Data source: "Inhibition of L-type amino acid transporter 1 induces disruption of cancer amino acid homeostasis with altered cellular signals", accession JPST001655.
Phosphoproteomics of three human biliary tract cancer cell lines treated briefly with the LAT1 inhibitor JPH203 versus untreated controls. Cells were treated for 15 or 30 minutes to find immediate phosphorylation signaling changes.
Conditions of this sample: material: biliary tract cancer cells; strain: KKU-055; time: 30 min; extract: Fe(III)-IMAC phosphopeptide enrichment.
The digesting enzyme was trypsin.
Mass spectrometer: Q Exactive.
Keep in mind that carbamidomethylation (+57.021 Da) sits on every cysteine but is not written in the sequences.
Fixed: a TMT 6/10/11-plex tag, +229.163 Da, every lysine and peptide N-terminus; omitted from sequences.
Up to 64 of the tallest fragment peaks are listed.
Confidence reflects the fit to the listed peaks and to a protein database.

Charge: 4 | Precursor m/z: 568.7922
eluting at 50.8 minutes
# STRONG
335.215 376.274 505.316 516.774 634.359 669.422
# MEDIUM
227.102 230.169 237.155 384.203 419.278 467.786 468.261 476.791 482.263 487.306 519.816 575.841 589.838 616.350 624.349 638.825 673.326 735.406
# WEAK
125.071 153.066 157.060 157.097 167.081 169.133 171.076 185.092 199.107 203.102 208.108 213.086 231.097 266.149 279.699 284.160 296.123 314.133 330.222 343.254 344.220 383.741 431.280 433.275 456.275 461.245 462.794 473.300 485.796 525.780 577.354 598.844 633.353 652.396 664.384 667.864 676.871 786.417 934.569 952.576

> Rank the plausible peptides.
SRLT[+79.9663]PVSPESSSTEEK
Match confidence: 0.99

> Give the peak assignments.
{"157.097": "internal-SP-28", "167.081": "internal-SP-18", "185.092": "internal-SP", "199.107": "internal-PE-28", "203.102": "internal-TE-28", "213.086": "internal-TE-18", "227.102": "internal-PE", "230.169": "cleaved tag", "231.097": "internal-TE", "237.155": "b2(2+)", "266.149": "internal-PVS-18", "284.160": "internal-PVS", "296.123": "internal-SPE-18", "314.133": "internal-SPE", "335.215": "b4-98(2+)", "376.274": "y1", "383.741": "b5-98(2+)", "384.203": "b4(2+)", "433.275": "b6-98(2+)", "456.275": "b2-17", "473.300": "b2", "476.791": "b7-98(2+)", "482.263": "b6(2+)", "487.306": "y2-18", "505.316": "y2", "516.774": "b7-18(2+)", "525.780": "b7(2+)", "589.838": "b9-98(2+)", "616.350": "y3-18", "633.353": "b10-98(2+)", "634.359": "y3", "638.825": "b9(2+)", "669.422": "b4-98", "676.871": "b11-98(2+)", "735.406": "y4", "952.576": "b7-98"}

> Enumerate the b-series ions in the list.
b2, b4, b6, b7 and b9.

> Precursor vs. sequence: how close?
We calculate m/z 568.7923, so the error is -0.2 ppm.

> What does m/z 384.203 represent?
m/z 384.203 is due to b4(2+), that is, the first 4 residues (SRLT), charge 2+.